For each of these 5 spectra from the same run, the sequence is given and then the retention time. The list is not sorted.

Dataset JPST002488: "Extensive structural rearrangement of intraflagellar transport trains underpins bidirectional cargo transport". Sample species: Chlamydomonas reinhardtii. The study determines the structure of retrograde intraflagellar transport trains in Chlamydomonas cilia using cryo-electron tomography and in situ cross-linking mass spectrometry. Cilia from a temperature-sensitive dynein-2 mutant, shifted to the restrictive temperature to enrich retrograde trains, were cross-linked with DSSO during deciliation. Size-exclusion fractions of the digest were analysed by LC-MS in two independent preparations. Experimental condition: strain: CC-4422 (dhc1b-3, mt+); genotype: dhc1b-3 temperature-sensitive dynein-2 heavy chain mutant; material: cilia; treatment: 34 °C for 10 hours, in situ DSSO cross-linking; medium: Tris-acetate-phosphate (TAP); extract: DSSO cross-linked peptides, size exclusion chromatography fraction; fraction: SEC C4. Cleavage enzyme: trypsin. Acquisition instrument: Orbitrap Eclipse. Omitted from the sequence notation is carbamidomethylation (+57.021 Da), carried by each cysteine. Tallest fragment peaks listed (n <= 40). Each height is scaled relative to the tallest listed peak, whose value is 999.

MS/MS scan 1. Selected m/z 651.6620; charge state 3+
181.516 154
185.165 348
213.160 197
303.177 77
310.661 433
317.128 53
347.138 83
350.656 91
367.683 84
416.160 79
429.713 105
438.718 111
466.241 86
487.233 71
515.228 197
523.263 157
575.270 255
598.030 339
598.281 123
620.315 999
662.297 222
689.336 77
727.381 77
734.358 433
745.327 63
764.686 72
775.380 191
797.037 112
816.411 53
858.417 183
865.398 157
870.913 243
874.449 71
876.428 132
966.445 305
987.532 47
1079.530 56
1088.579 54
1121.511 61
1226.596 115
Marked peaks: 185.165 = a2, 213.160 = b2, 303.177 = y3, 310.661 = y6^2, 317.128 = internal-CGV, 347.138 = internal-TMN, 367.683 = y7^2, 416.160 = internal-PTCG, 466.241 = y4, 515.228 = internal-PTCGV, 523.263 = y5, 620.315 = y6, 662.297 = internal-PTCGVF, 727.381 = b7, 734.358 = y7, 865.398 = y8, 870.913 = y16^2, 874.449 = b8, 966.445 = y9, 987.532 = b9, 1079.530 = y10, 1088.579 = b10, 1226.596 = y11
Candidate: LVPTCGVFITMNPGYAGR
Probability: 0.99
Eluted at 63.2 min

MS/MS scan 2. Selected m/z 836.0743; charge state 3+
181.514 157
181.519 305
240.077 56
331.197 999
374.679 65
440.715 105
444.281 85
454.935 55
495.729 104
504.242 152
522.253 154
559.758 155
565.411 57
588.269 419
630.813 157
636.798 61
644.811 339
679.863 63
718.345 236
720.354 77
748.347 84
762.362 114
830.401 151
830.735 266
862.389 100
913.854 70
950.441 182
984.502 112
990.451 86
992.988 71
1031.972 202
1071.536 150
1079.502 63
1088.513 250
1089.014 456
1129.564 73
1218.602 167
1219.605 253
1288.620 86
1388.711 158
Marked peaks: 331.197 = y3, 374.679 = b6^2, 444.281 = y4, 495.729 = b8^2, 504.242 = b4-18, 522.253 = b4, 559.758 = b9^2, 588.269 = b10^2, 644.811 = b11^2, 718.345 = b12^2, 720.354 = a6, 748.347 = b6, 830.401 = p-17^3, 830.735 = p-17^3+i, 862.389 = b7, 950.441 = b16^2, 984.502 = y8, 990.451 = b8, 992.988 = y17^2, 1031.972 = b17^2, 1071.536 = y9, 1079.502 = b18-18^2, 1088.513 = b18^2, 1089.014 = b18^2+i, 1218.602 = y10, 1288.620 = b11, 1388.711 = y12
Candidate: HRNNPENQQGLFSTFEYIPSK
Probability: 0.99
Eluted at 45.8 min

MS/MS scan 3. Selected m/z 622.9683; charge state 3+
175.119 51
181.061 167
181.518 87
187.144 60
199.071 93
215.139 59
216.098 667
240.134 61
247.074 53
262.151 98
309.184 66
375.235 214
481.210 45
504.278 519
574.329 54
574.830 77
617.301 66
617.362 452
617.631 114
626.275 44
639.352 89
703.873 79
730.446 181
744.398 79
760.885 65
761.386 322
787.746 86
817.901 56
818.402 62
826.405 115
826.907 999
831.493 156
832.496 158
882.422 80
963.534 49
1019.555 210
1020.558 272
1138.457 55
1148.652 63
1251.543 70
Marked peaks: 175.119 = y1, 187.144 = internal-TL-28, 199.071 = b2-17, 215.139 = internal-TL, 216.098 = b2, 247.074 = internal-MD, 262.151 = y2, 309.184 = y5^2, 375.235 = y3, 504.278 = y4, 574.329 = y10^2, 617.362 = y5, 730.446 = y6, 760.885 = y13^2, 826.405 = y14^2, 831.493 = y7, 832.496 = y7+i, 1019.555 = y9
Candidate: SQMDEEKGMTLIEISR
Probability: 0.99
Eluted at 43.9 min

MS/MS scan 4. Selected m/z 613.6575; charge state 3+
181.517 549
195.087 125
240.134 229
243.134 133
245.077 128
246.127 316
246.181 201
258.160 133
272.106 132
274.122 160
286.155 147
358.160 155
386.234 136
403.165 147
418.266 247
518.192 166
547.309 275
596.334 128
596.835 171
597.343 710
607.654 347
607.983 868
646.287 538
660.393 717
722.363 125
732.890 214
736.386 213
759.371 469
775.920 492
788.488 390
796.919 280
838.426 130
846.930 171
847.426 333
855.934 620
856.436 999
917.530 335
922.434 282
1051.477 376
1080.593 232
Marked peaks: 243.134 = internal-LE, 245.077 = internal-ED, 246.127 = internal-CL-28, 246.181 = y2, 272.106 = b2-17, 274.122 = internal-CL, 358.160 = internal-LED, 386.234 = y7-17^2, 403.165 = internal-CLE, 418.266 = y4, 518.192 = internal-CLED, 547.309 = y5, 597.343 = y10^2, 607.654 = p-18^3, 607.983 = p-17^3, 646.287 = b5, 660.393 = y6, 759.371 = b6, 775.920 = y13^2, 788.488 = y7, 846.930 = b14^2, 847.426 = y14-17^2, 855.934 = y14^2, 856.436 = y14^2+i, 917.530 = y8, 922.434 = b7, 1051.477 = b8, 1080.593 = y9
Candidate: KCLEDLYEKLEATVK
Probability: 0.99
Eluted at 51.1 min

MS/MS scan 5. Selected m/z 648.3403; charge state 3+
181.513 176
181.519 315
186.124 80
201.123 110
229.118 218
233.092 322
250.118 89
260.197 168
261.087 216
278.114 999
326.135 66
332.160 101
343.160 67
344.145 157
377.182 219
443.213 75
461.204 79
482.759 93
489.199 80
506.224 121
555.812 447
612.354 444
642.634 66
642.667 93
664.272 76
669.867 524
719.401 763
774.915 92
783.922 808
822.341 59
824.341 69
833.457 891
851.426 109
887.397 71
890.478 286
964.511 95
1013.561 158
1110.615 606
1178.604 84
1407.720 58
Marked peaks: 201.123 = internal-VE-28, 229.118 = internal-VE, 250.118 = a2, 260.197 = y2, 261.087 = b2-17, 278.114 = b2, 326.135 = internal-EVD-18, 343.160 = internal-NVE, 344.145 = internal-EVD, 377.182 = b3, 443.213 = internal-VEVD, 489.199 = b4-17, 506.224 = b4, 555.812 = y9^2, 612.354 = y10^2, 642.667 = p-17^3, 669.867 = y11^2, 719.401 = y12^2, 774.915 = y13-18^2, 783.922 = y13^2, 833.457 = y14^2, 890.478 = y15^2, 1013.561 = y8, 1110.615 = y9, 1407.720 = b12-18
Candidate: YNVEVDLPPERLEELK
Probability: 0.99
Eluted at 52.9 min